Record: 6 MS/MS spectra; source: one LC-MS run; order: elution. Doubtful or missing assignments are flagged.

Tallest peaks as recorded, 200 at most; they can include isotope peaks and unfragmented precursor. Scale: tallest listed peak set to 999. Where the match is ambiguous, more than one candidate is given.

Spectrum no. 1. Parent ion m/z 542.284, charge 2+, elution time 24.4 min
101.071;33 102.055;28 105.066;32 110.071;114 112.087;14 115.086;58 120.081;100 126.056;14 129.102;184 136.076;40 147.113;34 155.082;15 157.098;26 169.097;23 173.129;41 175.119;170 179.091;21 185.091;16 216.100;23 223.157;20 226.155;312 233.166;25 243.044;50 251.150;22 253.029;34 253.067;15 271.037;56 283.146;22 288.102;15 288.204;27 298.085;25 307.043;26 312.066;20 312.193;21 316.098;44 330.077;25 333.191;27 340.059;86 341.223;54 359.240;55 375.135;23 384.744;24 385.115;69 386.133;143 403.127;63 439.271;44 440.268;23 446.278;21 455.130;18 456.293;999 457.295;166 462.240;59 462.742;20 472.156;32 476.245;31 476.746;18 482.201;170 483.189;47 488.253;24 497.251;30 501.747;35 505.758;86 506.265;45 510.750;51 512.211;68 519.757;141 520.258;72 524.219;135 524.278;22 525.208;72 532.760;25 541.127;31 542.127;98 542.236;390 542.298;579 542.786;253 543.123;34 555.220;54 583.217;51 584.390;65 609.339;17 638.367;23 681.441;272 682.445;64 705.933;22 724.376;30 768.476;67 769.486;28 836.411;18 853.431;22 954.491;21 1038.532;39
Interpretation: C[+125.0477]SSPKPALR 90%
Species: Homo sapiens
Marked peaks:
456.293	y4
681.441	y6
175.119	y1
457.295	y4 13C
385.115	b3-H2O
768.476	y7
584.390	y5
682.445	y6 13C
403.127	b3
359.240	y3
341.223	y6++
439.271	y4-NH3
316.098	b2
769.486	y7 13C
288.204	y2
298.085	b2-H2O
384.744	y7++
375.135	a3
288.102	a2
112.087	Imm-R-NH3

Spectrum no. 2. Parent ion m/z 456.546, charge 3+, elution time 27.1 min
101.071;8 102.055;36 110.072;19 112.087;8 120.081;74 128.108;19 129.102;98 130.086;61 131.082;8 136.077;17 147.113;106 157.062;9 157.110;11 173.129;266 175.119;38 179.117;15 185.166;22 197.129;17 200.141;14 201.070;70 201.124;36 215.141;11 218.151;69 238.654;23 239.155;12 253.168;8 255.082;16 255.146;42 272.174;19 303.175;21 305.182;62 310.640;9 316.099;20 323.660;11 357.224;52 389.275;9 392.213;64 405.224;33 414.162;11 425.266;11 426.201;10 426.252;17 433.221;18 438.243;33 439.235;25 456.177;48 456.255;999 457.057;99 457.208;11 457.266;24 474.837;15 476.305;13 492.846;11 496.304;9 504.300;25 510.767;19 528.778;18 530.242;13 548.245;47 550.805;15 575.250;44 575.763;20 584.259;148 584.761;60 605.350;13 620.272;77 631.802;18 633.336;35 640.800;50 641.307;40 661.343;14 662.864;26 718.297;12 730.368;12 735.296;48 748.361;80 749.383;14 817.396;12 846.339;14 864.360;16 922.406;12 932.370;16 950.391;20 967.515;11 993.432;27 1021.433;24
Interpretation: SIRFEDC[+125.0477]SSAK 90%
Species: Homo sapiens
Marked peaks:
173.129	a2
584.259	y9++
147.113	y1
129.102	y1-H2O
748.361	b6
620.272	y5
120.081	Imm-F
218.151	y2
392.213	y4
305.182	y3
130.086	y1-NH3
584.761	y9++ 13C
357.224	b3
640.800	y10++
735.296	y6
548.245	int RFED
575.250	y9-H2O++
641.307	y10++ 13C
102.055	Imm-E
201.124	b2
633.336	b5
504.300	b4
316.099	int C[+125.0477]S
631.802	y10-H2O++
433.221	int RFE
179.117	b3++
200.141	y2-H2O
846.339	y7-H2O
310.640	y5++
112.087	Imm-R-NH3

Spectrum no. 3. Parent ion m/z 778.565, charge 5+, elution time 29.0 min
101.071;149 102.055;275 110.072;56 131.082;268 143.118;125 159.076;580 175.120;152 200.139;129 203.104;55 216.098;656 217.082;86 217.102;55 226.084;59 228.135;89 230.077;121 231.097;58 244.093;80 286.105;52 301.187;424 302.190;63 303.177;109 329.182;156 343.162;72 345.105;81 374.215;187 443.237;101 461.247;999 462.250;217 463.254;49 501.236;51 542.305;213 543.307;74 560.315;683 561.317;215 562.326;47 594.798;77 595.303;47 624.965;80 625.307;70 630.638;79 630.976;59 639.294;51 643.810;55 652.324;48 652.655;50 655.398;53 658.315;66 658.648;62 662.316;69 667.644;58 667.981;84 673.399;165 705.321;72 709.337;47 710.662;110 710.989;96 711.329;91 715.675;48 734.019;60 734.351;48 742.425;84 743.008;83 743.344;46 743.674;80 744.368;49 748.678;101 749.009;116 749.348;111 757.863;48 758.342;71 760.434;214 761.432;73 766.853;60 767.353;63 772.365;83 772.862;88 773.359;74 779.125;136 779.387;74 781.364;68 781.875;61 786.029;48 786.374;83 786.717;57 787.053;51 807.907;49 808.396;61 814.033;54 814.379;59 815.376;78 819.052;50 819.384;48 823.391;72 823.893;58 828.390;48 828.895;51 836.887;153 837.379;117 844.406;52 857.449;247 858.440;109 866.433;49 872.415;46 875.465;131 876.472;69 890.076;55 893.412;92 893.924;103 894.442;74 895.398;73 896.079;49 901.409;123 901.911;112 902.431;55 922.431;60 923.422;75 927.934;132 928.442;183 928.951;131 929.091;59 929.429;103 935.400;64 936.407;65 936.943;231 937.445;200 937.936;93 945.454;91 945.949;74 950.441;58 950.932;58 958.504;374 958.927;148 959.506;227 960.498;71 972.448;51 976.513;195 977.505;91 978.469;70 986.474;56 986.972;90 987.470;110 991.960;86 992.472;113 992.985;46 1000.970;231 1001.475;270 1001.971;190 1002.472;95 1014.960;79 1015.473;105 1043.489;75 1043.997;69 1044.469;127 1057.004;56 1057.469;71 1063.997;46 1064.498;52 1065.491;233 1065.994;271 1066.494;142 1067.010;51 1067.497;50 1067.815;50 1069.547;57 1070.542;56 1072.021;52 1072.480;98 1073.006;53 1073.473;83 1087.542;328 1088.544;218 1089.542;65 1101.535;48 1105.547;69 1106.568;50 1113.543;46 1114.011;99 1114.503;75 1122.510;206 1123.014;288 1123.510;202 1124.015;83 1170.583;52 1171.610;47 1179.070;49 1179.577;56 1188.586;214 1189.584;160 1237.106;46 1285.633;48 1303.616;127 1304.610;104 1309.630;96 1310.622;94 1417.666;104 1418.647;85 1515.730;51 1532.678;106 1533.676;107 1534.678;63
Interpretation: none found

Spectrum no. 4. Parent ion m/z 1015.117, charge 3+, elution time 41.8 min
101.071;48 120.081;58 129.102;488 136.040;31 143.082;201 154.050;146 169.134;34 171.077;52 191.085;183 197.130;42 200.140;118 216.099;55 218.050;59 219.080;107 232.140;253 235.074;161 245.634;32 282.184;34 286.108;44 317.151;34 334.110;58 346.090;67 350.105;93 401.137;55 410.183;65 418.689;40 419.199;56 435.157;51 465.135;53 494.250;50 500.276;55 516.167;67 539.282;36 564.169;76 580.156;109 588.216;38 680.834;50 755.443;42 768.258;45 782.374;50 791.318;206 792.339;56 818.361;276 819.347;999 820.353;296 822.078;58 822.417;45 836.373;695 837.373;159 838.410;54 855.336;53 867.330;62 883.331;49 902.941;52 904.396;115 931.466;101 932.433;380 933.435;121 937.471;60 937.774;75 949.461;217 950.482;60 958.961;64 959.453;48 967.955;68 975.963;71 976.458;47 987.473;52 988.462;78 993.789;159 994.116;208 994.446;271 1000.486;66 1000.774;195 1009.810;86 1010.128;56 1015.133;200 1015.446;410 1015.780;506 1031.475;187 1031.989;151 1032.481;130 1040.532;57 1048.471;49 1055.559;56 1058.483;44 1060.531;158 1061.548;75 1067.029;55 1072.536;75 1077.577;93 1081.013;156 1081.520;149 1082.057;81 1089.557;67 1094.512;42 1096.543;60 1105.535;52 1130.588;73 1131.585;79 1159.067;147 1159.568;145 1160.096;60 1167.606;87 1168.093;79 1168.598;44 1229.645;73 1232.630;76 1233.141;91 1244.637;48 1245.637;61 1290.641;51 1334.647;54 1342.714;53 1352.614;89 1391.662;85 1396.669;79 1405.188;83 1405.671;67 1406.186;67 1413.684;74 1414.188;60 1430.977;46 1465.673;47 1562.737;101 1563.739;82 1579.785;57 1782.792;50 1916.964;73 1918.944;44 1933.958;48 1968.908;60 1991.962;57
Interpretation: SM[+15.9949]DDDFGVVKEEISDDNAKLPC[+125.0477]FN[+0.9840]GR 85%; or anything else 15%
Species: Homo sapiens
Marked peaks:
819.347	y6
932.433	y7
820.353	y6 13C
994.446	parent-CH4SO+++ 13C2
232.140	y2
994.116	parent-CH4SO+++ 13C
1031.475	y17++
235.074	b2
993.789	parent-CH4SO+++
1060.531	y8
1081.013	y18++
1081.520	y18++ 13C
1159.067	y20++
1159.568	y20++ 13C
933.435	y7 13C
580.156	b5
350.105	b3
1131.585	y9
346.090	int DDD
410.183	y6++
120.081	Imm-F
500.276	int KEEI
838.410	y14++
465.135	b4
171.077	b2-CH4SO
680.834	y11++
883.331	b8
588.216	int PC[+125.0477]FN[+0.9840]

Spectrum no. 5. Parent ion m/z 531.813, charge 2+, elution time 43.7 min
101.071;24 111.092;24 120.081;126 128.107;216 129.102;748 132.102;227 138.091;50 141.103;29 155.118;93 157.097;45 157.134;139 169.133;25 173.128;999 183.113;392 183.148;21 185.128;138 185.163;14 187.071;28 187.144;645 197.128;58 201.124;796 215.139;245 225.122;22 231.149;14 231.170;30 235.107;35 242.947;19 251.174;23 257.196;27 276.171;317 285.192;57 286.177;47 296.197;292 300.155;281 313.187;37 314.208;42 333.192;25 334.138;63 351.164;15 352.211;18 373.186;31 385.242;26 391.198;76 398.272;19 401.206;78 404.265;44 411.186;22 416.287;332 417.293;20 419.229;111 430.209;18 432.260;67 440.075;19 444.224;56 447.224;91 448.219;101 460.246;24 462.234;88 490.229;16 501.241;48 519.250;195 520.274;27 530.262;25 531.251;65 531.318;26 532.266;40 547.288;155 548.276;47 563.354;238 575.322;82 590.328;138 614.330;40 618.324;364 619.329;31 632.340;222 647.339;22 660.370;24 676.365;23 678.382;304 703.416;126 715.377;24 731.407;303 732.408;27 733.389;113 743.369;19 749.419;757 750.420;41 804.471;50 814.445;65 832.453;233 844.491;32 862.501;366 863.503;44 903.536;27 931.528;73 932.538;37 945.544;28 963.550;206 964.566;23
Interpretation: VTLADFKGVL 99%
Modifications: none
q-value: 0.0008
Species: Homo sapiens
Order not fixed by the main ion series: K7-G8
Marked peaks:
173.128	a2
201.124	b2
749.419	y7
129.102	int GV-CO
187.144	int TL-CO
183.113	b2-H2O
862.501	y8
416.287	y4
276.171	int FK
678.382	y6
731.407	y7-H2O
296.197	b3-H2O
300.155	int LAD
215.139	int TL
563.354	y5
832.453	b8
132.102	y1
963.550	y9
157.134	int LA-CO
185.128	int LA
120.081	Imm-F
448.219	int DFKG
447.224	int LADF
462.234	int ADFK
401.206	int TLAD
391.198	int DFK
931.528	b9
432.260	int FKGV
814.445	b8-H2O
334.138	int ADF
197.128	int TL-H2O
285.192	int KGV
286.177	int TLA
157.097	int GV
863.503	y8 13C
314.208	b3
750.420	y7 13C
932.538	b9 13C
844.491	y8-H2O
231.170	y2
187.071	int AD
945.544	y9-H2O
732.408	y7-H2O 13C
385.242	b4
333.192	int FKG
660.370	y6-H2O
647.339	b6
417.293	y4 13C

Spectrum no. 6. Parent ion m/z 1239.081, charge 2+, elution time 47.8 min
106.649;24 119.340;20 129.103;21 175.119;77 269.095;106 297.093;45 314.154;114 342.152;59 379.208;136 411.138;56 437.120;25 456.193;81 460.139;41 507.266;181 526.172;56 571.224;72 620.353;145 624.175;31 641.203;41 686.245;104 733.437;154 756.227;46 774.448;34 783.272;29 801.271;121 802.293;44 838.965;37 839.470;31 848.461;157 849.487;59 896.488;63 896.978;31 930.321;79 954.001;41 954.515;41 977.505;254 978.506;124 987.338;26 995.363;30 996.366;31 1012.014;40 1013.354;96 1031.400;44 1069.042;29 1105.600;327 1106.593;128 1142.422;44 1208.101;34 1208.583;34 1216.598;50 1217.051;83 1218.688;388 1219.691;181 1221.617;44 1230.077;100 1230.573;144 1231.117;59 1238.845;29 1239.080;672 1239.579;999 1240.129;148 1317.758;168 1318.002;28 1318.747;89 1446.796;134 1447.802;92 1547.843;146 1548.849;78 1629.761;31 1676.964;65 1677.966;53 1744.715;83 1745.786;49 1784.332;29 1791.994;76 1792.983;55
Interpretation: C[+125.0477]LNDDDETEVLKEDIIQGFR 90%
Species: Homo sapiens
Marked peaks:
1239.579	parent++ 13C
1239.080	parent++
1218.688	y10
1105.600	y9
977.505	y8
507.266	y4
1219.691	y10 13C
1317.758	y11
848.461	y7
733.437	y6
1547.843	y13
620.353	y5
1230.573	parent-H2O++ 13C
379.208	y3
1446.796	y12
978.506	y8 13C
801.271	b6
314.154	a2
686.245	b5
1230.077	parent-H2O++
1013.354	b8-H2O
1447.802	y12 13C
1744.715	b14
456.193	b3
930.321	b7
1548.849	y13 13C
175.119	y1
571.224	b4
342.152	b2
783.272	b6-H2O

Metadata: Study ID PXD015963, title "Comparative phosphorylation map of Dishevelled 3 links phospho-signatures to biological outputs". Derived from Homo sapiens. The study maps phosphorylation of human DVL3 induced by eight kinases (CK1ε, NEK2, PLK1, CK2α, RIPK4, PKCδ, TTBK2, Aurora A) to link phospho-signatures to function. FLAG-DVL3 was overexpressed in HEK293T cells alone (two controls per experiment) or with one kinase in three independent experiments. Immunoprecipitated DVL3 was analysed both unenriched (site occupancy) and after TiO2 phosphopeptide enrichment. Conditions of this sample: strain: HEK293T; material: cells, anti-FLAG immunoprecipitate (DVL3 gel band); genotype: FLAG-DVL3 overexpression; treatment: PKCδ co-expression; extract: unenriched digest. Digestion protease: trypsin. Note that the data were acquired on LTQ Orbitrap Elite with HCD fragmentation.